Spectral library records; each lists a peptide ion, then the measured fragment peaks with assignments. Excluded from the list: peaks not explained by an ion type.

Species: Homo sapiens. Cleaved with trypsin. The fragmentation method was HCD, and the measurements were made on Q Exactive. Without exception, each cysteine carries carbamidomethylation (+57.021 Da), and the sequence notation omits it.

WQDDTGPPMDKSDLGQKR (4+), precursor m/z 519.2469
'185.056': 82 [internal-SD-H2O]
'201.106': 360 [internal-PM-CO]
'203.066': 81 [internal-SD]
'229.100': 114 [internal-PM]
'231.061': 99 [internal-DD]
'244.129': 164 [internal-DK]
'286.187': 61 [y2-NH3]
'298.118': 219 [b2-NH3]
'301.193': 209 [y5^2]
'303.214': 105 [y2]
'315.147': 94 [b2]
'344.127': 327 [internal-PMD]
'413.145': 96 [b3-NH3]
'431.276': 72 [y3]
'441.178': 107 [internal-PPMD]
'457.907': 151 [y12^3]
'466.271': 148 [y8^2]
'471.268': 73 [y4-NH3]
'472.223': 96 [internal-PMDK]
'488.294': 669 [y4]
'523.785': 141 [y9^2]
'528.176': 70 [b4-NH3]
'569.275': 64 [internal-PPMDK]
'584.351': 80 [y5-NH3]
'589.303': 300 [y10^2]
'601.378': 929 [y5]
'628.826': 61 [y11-H2O^2]
'637.830': 999 [y11^2]
'674.283': 127 [internal-PMDKSD]
'686.245': 92 [b6-NH3]
'686.359': 372 [y12^2]
'703.268': 135 [b6]
'714.867': 131 [y13^2]
'716.405': 441 [y6]
'785.428': 76 [y7-H2O]
'803.437': 921 [y7]
'931.533': 463 [y8]
'1029.535': 96 [y9-NH3]
'1046.561': 608 [y9]
'1177.601': 274 [y10]
'1274.653': 254 [y11]
Certainty: 0.99

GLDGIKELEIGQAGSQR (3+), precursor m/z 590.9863
'186.087': 140 [internal-GQ]
'200.103': 75 [internal-QA]
'215.139': 115 [internal-EL-CO]
'216.098': 65 [internal-SQ]
'225.124': 52 [internal-EL-H2O]
'243.132': 62 [internal-EL]
'257.125': 49 [internal-GQA]
'258.145': 103 [a3]
'286.148': 125 [y2-NH3]
'299.171': 74 [internal-IGQ]
'303.176': 84 [y2]
'314.661': 112 [y6-H2O^2]
'343.161': 139 [b4]
'371.231': 72 [internal-IKE]
'373.183': 56 [y3-NH3]
'390.210': 125 [y3]
'428.251': 262 [a5]
'430.206': 107 [y4-NH3]
'447.231': 839 [y4]
'456.245': 88 [b5]
'500.271': 221 [internal-KELE]
'501.245': 69 [y5-NH3]
'518.268': 999 [y5]
'584.343': 56 [b6]
'629.302': 153 [y6-NH3]
'646.325': 282 [y6]
'686.319': 271 [y7-NH3]
'695.370': 106 [b7-H2O]
'703.348': 997 [y7]
'713.383': 229 [b7]
'816.432': 245 [y8]
'826.466': 186 [b8]
'937.500': 95 [b9-H2O]
'945.468': 89 [y9]
'955.510': 457 [b9]
'1058.567': 62 [y10]
'1187.594': 79 [y11]
Certainty: 0.99

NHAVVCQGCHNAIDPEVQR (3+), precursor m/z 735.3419
'209.103': 42 [internal-HA]
'224.113': 36 [a2]
'227.102': 34 [internal-PE]
'235.082': 315 [b2-NH3]
'252.109': 328 [b2]
'286.150': 21 [y2-NH3]
'289.094': 46 [internal-CQ]
'303.176': 32 [y2]
'305.136': 48 [b3-H2O]
'306.119': 101 [b3-NH3]
'323.146': 175 [b3]
'326.172': 25 [internal-IDP]
'346.119': 22 [internal-CQG]
'402.247': 86 [y3]
'405.188': 31 [b7^2]
'422.215': 62 [b4]
'521.283': 23 [b5]
'582.247': 30 [b10^2]
'610.333': 19 [y5-H2O]
'611.314': 47 [y5-NH3]
'628.341': 999 [y5]
'639.275': 17 [b11^2]
'681.308': 19 [b6]
'698.327': 21 [y12^2]
'743.368': 78 [y6]
'753.350': 31 [y13-H2O^2]
'842.369': 28 [y14^2]
'856.459': 46 [y7]
'891.898': 28 [y15^2]
'976.955': 25 [y17^2]
'1026.426': 45 [b9]
'1041.532': 107 [y9]
'1178.595': 45 [y10]
'1395.641': 39 [y12]
Certainty: 0.99